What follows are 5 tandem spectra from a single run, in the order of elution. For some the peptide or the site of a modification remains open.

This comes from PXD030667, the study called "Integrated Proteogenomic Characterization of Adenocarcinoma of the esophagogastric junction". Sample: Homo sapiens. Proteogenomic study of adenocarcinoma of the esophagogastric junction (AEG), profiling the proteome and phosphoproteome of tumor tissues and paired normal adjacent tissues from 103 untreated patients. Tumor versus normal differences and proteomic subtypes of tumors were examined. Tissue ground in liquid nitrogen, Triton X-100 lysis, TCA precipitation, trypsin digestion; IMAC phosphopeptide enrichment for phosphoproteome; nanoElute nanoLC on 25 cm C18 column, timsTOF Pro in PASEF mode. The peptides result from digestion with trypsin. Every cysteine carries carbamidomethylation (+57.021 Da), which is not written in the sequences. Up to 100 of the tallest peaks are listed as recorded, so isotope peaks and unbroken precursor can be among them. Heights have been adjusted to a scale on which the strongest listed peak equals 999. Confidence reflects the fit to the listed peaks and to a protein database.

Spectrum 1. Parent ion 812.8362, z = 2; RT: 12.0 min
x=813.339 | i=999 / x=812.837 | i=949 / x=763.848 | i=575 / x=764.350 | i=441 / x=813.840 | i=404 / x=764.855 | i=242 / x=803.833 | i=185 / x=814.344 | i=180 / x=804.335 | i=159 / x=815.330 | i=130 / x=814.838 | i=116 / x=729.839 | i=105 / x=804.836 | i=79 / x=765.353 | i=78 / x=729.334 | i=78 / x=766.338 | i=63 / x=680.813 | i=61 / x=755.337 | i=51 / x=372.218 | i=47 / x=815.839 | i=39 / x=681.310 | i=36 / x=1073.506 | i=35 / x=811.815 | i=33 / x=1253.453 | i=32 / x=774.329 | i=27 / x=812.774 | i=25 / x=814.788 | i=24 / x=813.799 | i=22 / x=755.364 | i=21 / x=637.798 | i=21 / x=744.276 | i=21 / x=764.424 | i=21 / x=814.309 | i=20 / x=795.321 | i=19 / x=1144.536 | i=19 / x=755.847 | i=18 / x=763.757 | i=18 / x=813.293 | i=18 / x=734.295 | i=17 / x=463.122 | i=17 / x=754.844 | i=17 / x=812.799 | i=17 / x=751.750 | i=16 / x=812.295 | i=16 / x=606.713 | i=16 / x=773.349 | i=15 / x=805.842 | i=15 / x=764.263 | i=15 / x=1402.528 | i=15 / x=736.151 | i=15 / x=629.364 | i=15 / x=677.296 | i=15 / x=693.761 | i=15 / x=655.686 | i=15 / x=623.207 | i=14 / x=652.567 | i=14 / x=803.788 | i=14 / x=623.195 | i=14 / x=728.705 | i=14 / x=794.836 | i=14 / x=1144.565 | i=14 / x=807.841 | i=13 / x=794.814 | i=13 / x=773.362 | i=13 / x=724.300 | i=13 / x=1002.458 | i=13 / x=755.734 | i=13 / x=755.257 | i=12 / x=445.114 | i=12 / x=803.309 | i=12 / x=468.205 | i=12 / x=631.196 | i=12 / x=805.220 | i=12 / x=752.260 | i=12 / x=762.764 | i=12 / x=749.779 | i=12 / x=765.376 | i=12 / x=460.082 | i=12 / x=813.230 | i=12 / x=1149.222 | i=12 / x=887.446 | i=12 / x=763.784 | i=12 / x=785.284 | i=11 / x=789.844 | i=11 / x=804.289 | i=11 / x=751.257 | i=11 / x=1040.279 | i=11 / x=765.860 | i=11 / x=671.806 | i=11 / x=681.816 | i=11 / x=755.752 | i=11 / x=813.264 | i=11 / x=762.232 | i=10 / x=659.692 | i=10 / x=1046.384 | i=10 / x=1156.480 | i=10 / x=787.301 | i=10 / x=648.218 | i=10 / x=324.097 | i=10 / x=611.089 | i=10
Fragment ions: 372.218: y3 +PQK, 629.364: y5 +KE, 887.446: y7 +EE, 1002.458: y8 +D, 1073.506: y9 +A, 1144.536: y10 +A, 680.813: y12(2+) +SE, 729.334: y13(2+) +P, 623.207: b6, 1253.453: b11, 671.806: y12-18(2+), 463.122: b4-18, 324.097: a3, 763.848: precursor-98(2+), 803.833: precursor-18(2+), 812.837: precursor(2+), 681.310: y12(2+) 13C, 681.816: y12(2+) 13C2, 729.839: y13(2+) 13C, 764.350: precursor-98(2+) 13C, 764.855: precursor-98(2+) 13C2, 765.353: precursor-98(2+) 13C3, 804.335: precursor-18(2+) 13C, 804.836: precursor-18(2+) 13C2
Candidates:
1. S(+79.97)PSEAADEEKEPQK, probability 0.99
Formula: C63H102N17O31P
Backbone bonds with an ion: 8 of 13
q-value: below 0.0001
Organism: Homo sapiens
Measured neutral mass: 1623.658 Da

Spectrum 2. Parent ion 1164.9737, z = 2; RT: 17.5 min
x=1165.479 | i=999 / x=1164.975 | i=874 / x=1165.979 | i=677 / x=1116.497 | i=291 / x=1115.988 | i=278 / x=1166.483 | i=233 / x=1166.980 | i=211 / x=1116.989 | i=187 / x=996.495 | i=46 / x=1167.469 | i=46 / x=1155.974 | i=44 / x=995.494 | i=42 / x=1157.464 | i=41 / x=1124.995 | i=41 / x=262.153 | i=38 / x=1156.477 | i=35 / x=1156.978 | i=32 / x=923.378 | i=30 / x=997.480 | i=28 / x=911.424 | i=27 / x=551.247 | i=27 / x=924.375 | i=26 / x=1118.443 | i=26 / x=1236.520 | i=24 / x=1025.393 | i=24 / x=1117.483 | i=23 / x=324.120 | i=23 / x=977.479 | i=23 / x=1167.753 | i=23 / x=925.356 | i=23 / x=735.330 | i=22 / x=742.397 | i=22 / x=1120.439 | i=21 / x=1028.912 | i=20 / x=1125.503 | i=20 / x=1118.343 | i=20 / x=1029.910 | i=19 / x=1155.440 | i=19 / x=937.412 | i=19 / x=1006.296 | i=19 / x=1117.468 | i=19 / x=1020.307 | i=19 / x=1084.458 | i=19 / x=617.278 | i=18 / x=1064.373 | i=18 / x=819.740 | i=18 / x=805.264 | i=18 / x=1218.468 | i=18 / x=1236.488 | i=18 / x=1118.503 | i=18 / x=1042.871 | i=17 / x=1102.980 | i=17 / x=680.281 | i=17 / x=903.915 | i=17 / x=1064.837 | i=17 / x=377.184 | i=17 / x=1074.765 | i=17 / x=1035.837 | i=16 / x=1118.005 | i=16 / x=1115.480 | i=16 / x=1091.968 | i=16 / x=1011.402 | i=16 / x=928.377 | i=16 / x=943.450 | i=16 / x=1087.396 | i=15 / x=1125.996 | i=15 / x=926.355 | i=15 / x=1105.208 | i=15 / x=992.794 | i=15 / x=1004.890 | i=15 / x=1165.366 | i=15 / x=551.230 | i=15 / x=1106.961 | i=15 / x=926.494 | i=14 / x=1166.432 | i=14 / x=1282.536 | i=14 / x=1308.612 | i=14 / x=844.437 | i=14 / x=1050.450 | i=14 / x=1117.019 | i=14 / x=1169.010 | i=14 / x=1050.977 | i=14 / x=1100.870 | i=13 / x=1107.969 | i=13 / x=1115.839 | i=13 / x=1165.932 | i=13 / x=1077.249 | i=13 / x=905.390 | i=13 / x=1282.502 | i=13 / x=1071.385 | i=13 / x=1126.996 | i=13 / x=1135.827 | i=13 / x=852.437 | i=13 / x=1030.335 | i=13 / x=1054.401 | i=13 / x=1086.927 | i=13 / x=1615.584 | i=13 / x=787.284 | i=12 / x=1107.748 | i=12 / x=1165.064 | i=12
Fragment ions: 262.153: y2 +SR, 377.184: y3 +D, 551.247: y5 +SS, 680.281: y6 +E, 923.378: y9 +GEG, 1236.488: y12 +PSE, 1218.468: y12-18, 995.494: b9-98, 1308.612: b12-98, 1025.393: b19-18(2+), 1115.988: precursor-98(2+), 1155.974: precursor-18(2+), 1164.975: precursor(2+), 924.375: y9 13C, 996.495: b9-98 13C, 1116.497: precursor-98(2+) 13C, 1116.989: precursor-98(2+) 13C2, 1117.483: precursor-98(2+) 13C3, 1156.477: precursor-18(2+) 13C, 1156.978: precursor-18(2+) 13C2, 1165.479: precursor(2+) 13C, 1165.979: precursor(2+) 13C2, 1166.483: precursor(2+) 13C3
Candidates:
1. TQEISRPNS(+79.97)PSEGEGESSDSR, probability 0.80
2. TQEISRPNSPS(+79.97)EGEGESSDSR, probability 0.05
The peaks do not settle the modification site.
Organism: Homo sapiens
Measured neutral mass: 2327.933 Da

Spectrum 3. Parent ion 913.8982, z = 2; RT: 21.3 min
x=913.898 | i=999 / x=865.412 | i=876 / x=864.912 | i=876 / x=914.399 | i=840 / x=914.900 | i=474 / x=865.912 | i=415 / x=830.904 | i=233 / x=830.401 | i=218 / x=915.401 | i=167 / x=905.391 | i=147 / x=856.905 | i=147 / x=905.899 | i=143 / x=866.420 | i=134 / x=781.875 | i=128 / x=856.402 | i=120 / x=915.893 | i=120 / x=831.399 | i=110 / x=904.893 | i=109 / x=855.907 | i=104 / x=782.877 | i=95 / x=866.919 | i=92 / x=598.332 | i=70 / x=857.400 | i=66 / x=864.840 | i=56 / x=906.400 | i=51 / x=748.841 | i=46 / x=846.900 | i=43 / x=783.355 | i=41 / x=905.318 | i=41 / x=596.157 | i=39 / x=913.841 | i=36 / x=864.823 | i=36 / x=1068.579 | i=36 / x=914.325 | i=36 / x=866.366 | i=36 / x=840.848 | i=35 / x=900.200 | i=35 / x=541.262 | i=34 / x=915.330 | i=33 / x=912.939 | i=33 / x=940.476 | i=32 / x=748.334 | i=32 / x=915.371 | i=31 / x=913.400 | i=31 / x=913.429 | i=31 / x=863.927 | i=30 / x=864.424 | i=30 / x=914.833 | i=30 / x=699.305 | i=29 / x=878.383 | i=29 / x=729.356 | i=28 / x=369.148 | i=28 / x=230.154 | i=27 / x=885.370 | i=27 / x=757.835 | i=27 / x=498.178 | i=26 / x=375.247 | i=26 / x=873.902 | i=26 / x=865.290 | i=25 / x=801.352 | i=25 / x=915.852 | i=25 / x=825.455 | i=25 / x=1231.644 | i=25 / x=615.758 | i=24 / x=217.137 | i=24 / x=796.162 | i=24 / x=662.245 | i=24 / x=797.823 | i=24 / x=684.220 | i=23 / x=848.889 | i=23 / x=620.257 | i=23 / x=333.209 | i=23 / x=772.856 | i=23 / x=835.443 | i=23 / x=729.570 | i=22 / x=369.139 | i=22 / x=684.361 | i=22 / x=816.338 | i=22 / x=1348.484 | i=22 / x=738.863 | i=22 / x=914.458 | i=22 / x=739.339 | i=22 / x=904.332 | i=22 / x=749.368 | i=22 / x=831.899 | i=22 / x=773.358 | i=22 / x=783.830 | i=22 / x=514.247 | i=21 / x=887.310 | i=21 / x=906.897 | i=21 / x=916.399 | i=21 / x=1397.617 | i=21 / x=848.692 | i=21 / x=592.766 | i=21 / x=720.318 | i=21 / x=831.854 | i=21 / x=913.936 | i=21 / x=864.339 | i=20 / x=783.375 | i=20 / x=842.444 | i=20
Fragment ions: 333.209: y3 +VSK, 598.332: y5 +HQ, 825.455: y7 +NL, 940.476: y8 +D, 1068.579: y9 +K, 1231.644: y10 +Y, 781.875: y13(2+) +SDE, 830.401: y14(2+) +P, 596.157: b5, 887.310: b7 +YK, 840.848: b14(2+), 729.356: y12-18(2+), 369.139: b4-98, 498.178: b5-98, 748.334: b13-98(2+), 864.912: precursor-98(2+), 904.893: precursor-18(2+), 905.391: precursor-17(2+), 913.898: precursor(2+), 720.318: internal-PSDEYK, 748.841: b13-98(2+) 13C, 830.904: y14(2+) 13C, 831.399: y14(2+) 13C2, 831.899: y14(2+) 13C3, 865.412: precursor-98(2+) 13C, 865.912: precursor-98(2+) 13C2, 866.420: precursor-98(2+) 13C3, 905.899: precursor-17(2+) 13C, 906.400: precursor-17(2+) 13C2, 906.897: precursor-17(2+) 13C3, 914.399: precursor(2+) 13C, 914.900: precursor(2+) 13C2, 915.401: precursor(2+) 13C3
Candidates:
1. S(+79.97)PSDEYKDNLHQVSK, probability 0.99
Formula: C74H116N21O31P
Backbone bonds with an ion: 9 of 14
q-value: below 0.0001
Organism: Homo sapiens
Measured neutral mass: 1825.782 Da

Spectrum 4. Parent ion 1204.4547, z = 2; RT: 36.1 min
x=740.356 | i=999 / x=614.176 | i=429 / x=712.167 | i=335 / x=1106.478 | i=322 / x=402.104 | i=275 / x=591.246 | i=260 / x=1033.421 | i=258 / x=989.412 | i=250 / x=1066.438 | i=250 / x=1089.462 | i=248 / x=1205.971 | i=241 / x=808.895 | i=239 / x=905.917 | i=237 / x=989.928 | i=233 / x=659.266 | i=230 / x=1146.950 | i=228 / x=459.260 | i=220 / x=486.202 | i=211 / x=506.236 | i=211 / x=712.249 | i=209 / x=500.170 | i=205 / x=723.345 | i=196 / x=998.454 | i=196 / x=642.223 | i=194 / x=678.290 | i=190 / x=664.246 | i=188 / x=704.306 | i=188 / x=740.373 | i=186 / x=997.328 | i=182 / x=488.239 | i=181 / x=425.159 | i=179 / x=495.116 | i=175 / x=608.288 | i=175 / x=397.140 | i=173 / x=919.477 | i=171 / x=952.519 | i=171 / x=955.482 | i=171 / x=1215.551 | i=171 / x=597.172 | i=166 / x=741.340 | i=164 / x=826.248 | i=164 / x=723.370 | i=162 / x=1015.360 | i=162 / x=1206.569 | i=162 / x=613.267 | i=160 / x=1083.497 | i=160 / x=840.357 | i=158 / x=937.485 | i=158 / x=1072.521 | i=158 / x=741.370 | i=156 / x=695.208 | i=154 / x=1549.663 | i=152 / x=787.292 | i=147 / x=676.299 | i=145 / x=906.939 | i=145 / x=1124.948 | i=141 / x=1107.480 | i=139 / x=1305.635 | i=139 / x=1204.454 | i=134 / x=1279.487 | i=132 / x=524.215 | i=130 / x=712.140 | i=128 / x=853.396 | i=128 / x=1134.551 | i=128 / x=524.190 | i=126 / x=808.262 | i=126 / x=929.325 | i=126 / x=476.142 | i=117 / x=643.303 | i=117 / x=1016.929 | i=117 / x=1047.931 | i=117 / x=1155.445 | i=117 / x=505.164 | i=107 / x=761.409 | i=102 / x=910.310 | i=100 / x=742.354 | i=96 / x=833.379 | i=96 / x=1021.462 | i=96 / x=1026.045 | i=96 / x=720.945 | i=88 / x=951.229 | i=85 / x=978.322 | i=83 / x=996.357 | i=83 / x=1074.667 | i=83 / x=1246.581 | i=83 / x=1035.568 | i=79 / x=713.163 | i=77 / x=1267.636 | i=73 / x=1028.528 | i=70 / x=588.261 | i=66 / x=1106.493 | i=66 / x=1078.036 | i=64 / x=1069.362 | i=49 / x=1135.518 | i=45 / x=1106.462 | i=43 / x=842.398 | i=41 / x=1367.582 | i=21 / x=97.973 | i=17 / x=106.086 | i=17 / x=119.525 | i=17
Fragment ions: 506.236: y4, 643.303: y5 +H, 740.356: y6 +P, 712.167: b6, 488.239: y4-18, 723.345: y6-17, 1035.568: y9-98, 840.357: y14-17(2+), 905.917: y16-98(2+), 989.412: y17-98(2+), 402.104: b4-98, 614.176: b6-98, 1155.445: precursor-98(2+), 1204.454: precursor(2+), 495.116: internal-DS(+79.97)PD
Candidates:
1. GCDS(+79.97)PDPDTSYVLT(+79.97)PHTEEK, probability 0.40
2. GCDS(+79.97)PDPDTSY(+79.97)VLTPHTEEK, probability 0.30
3. GCDS(+79.97)PDPDTS(+79.97)YVLTPHTEEK, probability 0.10
4. GCDS(+79.97)PDPDT(+79.97)SYVLTPHTEEK, probability 0.05
The peaks do not settle the modification site.
Organism: Homo sapiens
Measured neutral mass: 2406.895 Da

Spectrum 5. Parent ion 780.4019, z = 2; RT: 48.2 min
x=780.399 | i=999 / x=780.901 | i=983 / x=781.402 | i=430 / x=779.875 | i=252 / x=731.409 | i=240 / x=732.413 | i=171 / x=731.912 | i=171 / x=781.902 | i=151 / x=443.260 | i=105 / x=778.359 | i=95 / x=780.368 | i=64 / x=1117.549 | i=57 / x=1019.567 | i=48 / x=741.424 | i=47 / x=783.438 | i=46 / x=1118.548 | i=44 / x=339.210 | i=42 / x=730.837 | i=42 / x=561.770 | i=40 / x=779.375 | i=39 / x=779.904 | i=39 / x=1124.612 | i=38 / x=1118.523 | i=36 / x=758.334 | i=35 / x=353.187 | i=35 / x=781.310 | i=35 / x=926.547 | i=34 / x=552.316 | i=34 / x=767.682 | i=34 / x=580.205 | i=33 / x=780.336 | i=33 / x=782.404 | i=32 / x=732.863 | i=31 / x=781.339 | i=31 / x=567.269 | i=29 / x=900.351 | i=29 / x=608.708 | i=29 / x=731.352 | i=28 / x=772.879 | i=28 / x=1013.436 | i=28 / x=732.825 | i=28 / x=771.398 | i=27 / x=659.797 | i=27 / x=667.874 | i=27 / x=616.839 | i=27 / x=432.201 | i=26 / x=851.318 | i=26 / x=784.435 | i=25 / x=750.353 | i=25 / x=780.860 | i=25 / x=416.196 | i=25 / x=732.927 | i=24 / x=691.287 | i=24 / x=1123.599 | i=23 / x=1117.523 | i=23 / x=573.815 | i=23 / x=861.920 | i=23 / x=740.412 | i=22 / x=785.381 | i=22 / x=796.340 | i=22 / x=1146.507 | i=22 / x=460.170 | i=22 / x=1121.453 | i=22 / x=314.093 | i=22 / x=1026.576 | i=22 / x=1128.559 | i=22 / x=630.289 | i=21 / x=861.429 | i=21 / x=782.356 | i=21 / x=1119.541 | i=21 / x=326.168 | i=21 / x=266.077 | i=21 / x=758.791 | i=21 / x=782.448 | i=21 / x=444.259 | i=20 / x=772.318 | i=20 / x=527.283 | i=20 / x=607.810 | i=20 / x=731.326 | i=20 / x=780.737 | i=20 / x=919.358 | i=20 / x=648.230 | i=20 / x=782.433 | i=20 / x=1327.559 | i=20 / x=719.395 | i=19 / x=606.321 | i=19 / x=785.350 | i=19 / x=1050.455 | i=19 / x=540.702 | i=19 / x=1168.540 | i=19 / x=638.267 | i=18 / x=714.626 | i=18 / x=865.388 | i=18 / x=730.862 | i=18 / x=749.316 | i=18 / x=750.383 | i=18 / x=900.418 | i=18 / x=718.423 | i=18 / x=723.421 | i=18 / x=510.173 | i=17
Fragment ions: 443.260: y4, 782.433: y7 +PLE, 1026.576: y9 +PF, 1123.599: y10 +P, 778.359: b6, 1117.549: b9 +PLE, 607.810: b10(2+) +P, 339.210: b3-98, 1019.567: b9-98, 731.409: precursor-98(2+), 771.398: precursor-18(2+), 780.399: precursor(2+), 552.316: internal-PPFPL, 444.259: y4 13C, 731.912: precursor-98(2+) 13C, 732.413: precursor-98(2+) 13C2, 780.901: precursor(2+) 13C, 781.402: precursor(2+) 13C2, 781.902: precursor(2+) 13C3, 1118.548: b9 13C
Candidates:
1. RLS(+79.97)PPFPLEPAQK, probability 0.90
Formula: C69H111N18O21P
Backbone bonds with an ion: 5 of 12
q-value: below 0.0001
Organism: Homo sapiens
Measured neutral mass: 1558.789 Da